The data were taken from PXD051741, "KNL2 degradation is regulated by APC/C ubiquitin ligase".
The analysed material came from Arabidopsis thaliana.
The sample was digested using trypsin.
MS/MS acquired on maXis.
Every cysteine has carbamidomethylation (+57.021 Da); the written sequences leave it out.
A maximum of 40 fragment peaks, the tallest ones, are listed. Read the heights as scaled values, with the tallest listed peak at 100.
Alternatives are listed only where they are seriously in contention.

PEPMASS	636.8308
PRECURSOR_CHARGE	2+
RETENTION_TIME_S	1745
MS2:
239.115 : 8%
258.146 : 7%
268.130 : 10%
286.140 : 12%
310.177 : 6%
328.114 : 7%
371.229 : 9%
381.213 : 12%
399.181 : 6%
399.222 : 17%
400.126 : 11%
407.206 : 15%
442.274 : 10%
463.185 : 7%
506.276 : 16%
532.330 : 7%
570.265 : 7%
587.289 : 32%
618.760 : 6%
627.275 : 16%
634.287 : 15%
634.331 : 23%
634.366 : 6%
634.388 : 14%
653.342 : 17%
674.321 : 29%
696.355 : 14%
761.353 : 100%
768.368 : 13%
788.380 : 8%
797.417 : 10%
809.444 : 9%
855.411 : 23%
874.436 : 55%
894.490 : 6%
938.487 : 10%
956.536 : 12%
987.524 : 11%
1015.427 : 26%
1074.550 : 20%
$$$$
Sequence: TPSLLSSPGNSGR 99%
Calculated mass: 1271.6470 Da | Precursor error: +0.1 ppm | Intensity explained: 50% | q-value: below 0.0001 | Precursor neutral mass: 1271.647 Da
Identified fragments:
258.15,a3
268.13,b3-H2O
286.14,b3
371.23,a4
381.21,b4-H2O
399.22,b4
570.27,y6-NH3
587.29,y6
674.32,y7
761.35,y8
874.44,y9
987.52,y10
1074.55,y11